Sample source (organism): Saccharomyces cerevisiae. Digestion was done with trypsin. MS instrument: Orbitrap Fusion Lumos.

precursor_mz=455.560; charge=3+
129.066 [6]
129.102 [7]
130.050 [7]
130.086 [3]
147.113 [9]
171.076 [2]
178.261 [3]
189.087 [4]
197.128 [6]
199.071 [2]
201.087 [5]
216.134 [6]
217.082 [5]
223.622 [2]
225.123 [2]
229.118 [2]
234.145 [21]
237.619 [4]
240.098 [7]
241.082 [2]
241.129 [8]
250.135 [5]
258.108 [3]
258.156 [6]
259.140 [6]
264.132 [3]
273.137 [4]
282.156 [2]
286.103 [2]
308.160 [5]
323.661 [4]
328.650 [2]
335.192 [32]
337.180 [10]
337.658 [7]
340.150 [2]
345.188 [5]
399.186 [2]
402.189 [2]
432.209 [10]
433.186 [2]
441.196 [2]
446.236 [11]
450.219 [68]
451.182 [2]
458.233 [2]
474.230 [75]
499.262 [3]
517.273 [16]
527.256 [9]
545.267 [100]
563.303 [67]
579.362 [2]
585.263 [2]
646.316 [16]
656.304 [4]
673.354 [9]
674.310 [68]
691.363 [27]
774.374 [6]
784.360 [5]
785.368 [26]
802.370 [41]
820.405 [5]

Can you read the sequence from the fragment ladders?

Precursor m/z 455.560, charge 3+, neutral mass 1363.658 Da.

Reading the y ions from the C-terminus, with water plus a proton (19.018) as the start:
y1 147.113: +128.095 = K
y2 234.145: +87.032 = S
y3 335.192: +101.047 = T
y4 450.219: +115.027 = D
y5 563.303: +113.084 = L/I
y6 691.363: +128.060 = Q
y7 820.405: +129.042 = E
From the last y ion up to MH+: 544.26 = an open gap

b series, N-terminal end first, starting from the mass of a proton (1.007):
b2 258.156: +257.149 = a mass that would fit E + K, or R + T
b3 345.188: +87.032 = S
b4 474.230: +129.042 = E
b5 545.267: +71.037 = A
b6 674.310: +129.043 = E
b7 802.370: +128.060 = Q

So far the sequence reads {257.149}SEAEQLDTSK, with masses in place of the unread parts. L = Leu or Ile.

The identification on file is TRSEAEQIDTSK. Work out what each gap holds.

257.149: TR, 257.149 by calculation
Whole peptide: calculated 1363.658 Da, measured 1363.658.

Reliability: near certain, 99%
Peak assignments: 147.113 [y1] | 234.145 [y2] | 335.192 [y3] | 450.219 [y4] | 563.303 [y5] | 282.156 [y5(2+)] | 691.363 [y6] | 820.405 [y7] | 258.156 [b2] | 345.188 [b3] | 474.230 [b4] | 237.619 [b4(2+)] | 545.267 [b5] | 273.137 [b5(2+)] | 674.310 [b6] | 337.658 [b6(2+)] | 802.370 [b7] | 458.233 [b8(2+)] | 129.102 [y1-H2O] | 130.086 [y1-NH3] | 216.134 [y2-H2O] | 432.209 [y4-H2O] | 673.354 [y6-H2O] | 337.180 [y6-H2O(2+)] | 402.189 [y7-NH3(2+)] | 241.129 [b2-NH3] | 527.256 [b5-H2O] | 264.132 [b5-H2O(2+)] | 656.304 [b6-H2O] | 328.650 [b6-H2O(2+)] | 784.360 [b7-H2O] | 446.236 [a4] | 517.273 [a5] | 646.316 [a6] | 774.374 [a7] | 171.076 [int. TS-H2O] | 189.087 [int. TS] | 199.071 [int. SE-H2O] | 201.087 [int. EA] | 217.082 [int. SE] | 229.118 [int. ID] | 240.098 [int. EQ-H2O] | 258.108 [int. EQ]